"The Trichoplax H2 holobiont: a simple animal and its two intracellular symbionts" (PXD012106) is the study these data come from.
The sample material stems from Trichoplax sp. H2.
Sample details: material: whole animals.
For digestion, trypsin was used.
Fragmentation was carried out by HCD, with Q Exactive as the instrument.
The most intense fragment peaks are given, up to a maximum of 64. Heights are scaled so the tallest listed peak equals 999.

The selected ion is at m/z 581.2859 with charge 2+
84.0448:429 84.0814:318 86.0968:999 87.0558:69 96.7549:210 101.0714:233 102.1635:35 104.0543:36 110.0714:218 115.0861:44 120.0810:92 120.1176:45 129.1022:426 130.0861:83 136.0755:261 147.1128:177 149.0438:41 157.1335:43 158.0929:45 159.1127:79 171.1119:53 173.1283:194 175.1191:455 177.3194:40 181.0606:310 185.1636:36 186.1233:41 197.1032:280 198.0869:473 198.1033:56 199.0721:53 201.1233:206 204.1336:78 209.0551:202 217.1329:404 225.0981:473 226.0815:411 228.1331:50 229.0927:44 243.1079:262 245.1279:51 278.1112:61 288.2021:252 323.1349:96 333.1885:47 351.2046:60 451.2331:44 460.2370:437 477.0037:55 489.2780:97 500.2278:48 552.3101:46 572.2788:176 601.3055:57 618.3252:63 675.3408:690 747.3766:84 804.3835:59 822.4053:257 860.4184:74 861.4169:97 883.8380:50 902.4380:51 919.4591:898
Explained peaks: y1 +R = 175.1191 | y4 +NTV = 489.2780 | y5 +E = 618.3252 | y6 +G = 675.3408 | y7 +F = 822.4053 | y8 +P = 919.4591 | y8++ = 460.2370 | b2 +QN = 243.1079 | y1-NH3 = 158.0929 | y5-NH3 = 601.3055 | y8-NH3 = 902.4380 | y8-H2O++ = 451.2331 | b2-H2O = 225.0981 | b2-NH3 = 226.0815 | b3-NH3 = 323.1349 | a1 = 101.0714 | precursor-H2O++ = 572.2788 | int(TV-CO) = 173.1283 | int(TV) = 201.1233 | int(PF-CO) = 217.1329 | int(PF) = 245.1279 | Imm-E-H2O = 84.0448 | Imm-N = 87.0558 | Imm-F = 120.0810
What it could be:
1. QNPFGENTVR (prob. 0.99)
Bond coverage: 6 of 9; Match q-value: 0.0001; Protein match: Secretory carrier-associated membrane protein (TRIADDRAFT_54284, B3RRL4); Position in protein: 36-45; Observed mass: 1160.557 Da; Order not shown by the fragments: Q1-N2, N7-V9